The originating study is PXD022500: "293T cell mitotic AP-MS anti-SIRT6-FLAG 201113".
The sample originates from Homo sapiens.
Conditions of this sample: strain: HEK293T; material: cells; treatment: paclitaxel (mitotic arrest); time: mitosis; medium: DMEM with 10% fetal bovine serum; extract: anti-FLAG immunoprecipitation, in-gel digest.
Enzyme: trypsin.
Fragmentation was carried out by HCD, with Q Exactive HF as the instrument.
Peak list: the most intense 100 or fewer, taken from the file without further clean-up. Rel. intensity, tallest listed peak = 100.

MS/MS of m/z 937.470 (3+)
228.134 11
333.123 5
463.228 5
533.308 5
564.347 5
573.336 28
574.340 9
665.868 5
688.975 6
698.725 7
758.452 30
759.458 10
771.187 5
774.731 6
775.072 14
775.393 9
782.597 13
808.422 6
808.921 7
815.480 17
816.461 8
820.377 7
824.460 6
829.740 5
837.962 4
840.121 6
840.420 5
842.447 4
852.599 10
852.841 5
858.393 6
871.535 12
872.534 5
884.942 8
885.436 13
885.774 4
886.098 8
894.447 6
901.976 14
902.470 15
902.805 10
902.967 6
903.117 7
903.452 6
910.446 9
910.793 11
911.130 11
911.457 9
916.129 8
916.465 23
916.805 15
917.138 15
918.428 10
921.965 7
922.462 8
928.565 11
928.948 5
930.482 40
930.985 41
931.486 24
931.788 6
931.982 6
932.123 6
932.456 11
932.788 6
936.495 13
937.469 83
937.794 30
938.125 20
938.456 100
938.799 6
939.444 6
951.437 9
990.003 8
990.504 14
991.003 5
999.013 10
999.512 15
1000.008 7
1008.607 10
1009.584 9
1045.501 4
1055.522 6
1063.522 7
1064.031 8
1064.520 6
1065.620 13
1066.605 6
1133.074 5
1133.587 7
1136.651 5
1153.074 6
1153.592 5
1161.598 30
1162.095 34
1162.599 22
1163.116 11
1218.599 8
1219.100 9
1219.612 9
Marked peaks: 228.134 (b3), 333.123 (int. AM[Oxidation]N), 463.228 (int. PVEH), 573.336 (y5), 574.340 (y5 isotope), 665.868 (y11++), 758.452 (y7), 759.458 (y7 isotope), 808.422 (y15++), 808.921 (y15++ isotope), 871.535 (y8), 872.534 (y8 isotope), 885.436 (y24+++), 885.774 (y24+++ isotope), 916.129 (parent-CH4SO+++), 916.465 (parent-CH4SO+++ isotope), 916.805 (parent-CH4SO+++ 2nd isotope), 917.138 (parent-CH4SO+++ 3rd isotope), 921.965 (y17-NH3++), 922.462 (y17-NH3++ isotope), 930.482 (y17++), 930.985 (y17++ isotope), 931.486 (y17++ 2nd isotope), 931.788 (parent-NH3+++), 931.982 (y17++ 3rd isotope), 932.123 (parent-NH3+++ isotope), 932.456 (parent-NH3+++ 2nd isotope), 932.788 (parent-NH3+++ 3rd isotope), 937.469 (parent+++), 951.437 (b9), 990.003 (y18-H2O++), 990.504 (y18-NH3++), 991.003 (y18-NH3++ isotope), 999.013 (y18++), 999.512 (y18++ isotope), 1000.008 (y18++ 2nd isotope), 1008.607 (y9), 1063.522 (y19++), 1064.031 (y19++ isotope), 1136.651 (y10), 1153.074 (y21-NH3++), 1161.598 (y21++), 1162.095 (y21++ isotope), 1162.599 (y21++ 2nd isotope), 1218.599 (y22++), 1219.100 (y22++ isotope), 1219.612 (y22++ 2nd isotope)
Candidate peptides: {"GVAM[Oxidation]NPVEHPFGGGNH[Carbamidomethyl]QHIGKPSTIR": "60%", "GVAM[Oxidation]NPVEHPFGGGNHQH[Carbamidomethyl]IGKPSTIR": "20%", "GVAM[Oxidation]NPVEHPFGGGNHQHIGK[Carbamidomethyl]PSTIR": "10%"}
These differ only in where the modification sits.
Protein: Large ribosomal subunit protein uL2 (RPL8, P62917); Taxon: Homo sapiens; Measured neutral mass: 2809.388 Da